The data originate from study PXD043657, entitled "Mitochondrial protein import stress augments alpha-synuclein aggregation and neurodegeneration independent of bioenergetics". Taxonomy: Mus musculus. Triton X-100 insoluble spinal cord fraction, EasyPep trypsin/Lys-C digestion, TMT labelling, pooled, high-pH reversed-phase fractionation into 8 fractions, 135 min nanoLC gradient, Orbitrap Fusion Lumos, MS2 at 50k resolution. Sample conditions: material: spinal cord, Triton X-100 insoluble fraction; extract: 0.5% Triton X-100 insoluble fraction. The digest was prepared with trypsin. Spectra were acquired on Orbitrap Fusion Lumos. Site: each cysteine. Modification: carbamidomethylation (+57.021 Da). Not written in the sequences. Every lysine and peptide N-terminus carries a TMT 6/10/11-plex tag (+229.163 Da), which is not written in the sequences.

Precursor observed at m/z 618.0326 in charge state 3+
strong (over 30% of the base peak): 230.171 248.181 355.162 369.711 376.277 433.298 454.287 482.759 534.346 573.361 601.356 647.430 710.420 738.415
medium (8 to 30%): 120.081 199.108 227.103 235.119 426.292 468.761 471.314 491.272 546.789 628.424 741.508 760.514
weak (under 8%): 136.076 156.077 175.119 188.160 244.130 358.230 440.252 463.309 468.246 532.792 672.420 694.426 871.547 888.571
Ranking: none found